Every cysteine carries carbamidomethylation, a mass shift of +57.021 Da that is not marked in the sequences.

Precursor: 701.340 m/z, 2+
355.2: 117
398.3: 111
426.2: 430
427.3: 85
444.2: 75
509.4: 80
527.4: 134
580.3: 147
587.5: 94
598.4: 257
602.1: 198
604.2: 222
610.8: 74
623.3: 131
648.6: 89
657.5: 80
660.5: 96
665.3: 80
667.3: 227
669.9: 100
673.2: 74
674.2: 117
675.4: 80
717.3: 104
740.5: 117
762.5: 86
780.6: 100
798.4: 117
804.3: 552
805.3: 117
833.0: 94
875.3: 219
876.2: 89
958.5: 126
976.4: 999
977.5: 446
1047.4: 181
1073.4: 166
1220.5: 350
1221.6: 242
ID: GLLAATASLCDFY, 99%
Theoretical neutral mass: 1400.6646 Da; Matched intensity: 78%; Bonds covered: 9 of 12; Source protein: Gim5A protein (TCDM_00118, V5BTC6); Protein positions: 232-244; Precursor neutral mass: 1400.665 Da; Order not shown by the fragments: G1-A4
Peak identities: 355.2 = b4; 398.3 = a5; 426.2 = b5; 427.3 = b5 isotope; 444.2 = y3; 509.4 = b6-H2O; 527.4 = b6; 580.3 = b7-H2O; 598.4 = b7; 604.2 = y4; 667.3 = b8-H2O; 717.3 = y5; 798.4 = b9; 804.3 = y6; 805.3 = y6 isotope; 875.3 = y7; 876.2 = y7 isotope; 958.5 = b10; 976.4 = y8; 977.5 = y8 isotope; 1047.4 = y9; 1073.4 = b11; 1220.5 = b12; 1221.6 = b12 isotope

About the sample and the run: Sample species: Trypanosoma cruzi Dm28c. For digestion, trypsin was used. Recorded on LTQ Orbitrap XL ETD. The fragment scans are low resolution (about ±0.5 m/z).